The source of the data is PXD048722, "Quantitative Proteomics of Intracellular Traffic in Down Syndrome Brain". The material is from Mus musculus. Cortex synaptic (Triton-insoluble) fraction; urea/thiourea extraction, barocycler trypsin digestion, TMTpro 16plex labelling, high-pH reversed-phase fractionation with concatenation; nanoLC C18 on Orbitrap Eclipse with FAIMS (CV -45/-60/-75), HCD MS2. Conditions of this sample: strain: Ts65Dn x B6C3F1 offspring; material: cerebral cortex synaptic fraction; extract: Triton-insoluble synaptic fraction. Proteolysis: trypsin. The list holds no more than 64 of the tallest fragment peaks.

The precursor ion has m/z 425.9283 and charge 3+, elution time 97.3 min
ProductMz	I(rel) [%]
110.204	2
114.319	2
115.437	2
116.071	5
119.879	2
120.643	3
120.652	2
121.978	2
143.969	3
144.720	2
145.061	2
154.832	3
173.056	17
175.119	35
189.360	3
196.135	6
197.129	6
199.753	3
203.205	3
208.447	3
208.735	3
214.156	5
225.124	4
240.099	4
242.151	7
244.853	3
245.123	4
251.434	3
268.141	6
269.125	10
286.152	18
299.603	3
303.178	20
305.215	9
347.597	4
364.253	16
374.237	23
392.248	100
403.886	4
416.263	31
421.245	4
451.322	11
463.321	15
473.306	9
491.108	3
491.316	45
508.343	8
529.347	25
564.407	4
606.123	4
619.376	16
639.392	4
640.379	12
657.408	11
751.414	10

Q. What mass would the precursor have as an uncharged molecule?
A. Take the m/z, subtract 1.00728, multiply what remains by 3, and you get 1274.763 Da.

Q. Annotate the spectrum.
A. 175.119 [y1] | 303.178 [y2] | 416.263 [y3] | 529.347 [y4] | 657.408 [y5] | 392.248 [b1] | 491.316 [b2] | 619.376 [b3] | 286.152 [y2-17] | 640.379 [y5-17] | 473.306 [b2-18] | 364.253 [a1] | 463.321 [a2] | 214.156 [internal QL-28] | 242.151 [internal QL] | 305.215 [cleaved tag]

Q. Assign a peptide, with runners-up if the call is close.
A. (+304.21)-SVQQLIQR
Chance of being right: 0.99

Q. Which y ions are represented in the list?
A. y1, y2, y3, y4 and y5.

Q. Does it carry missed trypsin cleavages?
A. No missed cleavages.

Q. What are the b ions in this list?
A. b1, b2 and b3.

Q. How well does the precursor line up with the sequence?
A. The calculated m/z is 425.9283, so the error is 0.0 ppm.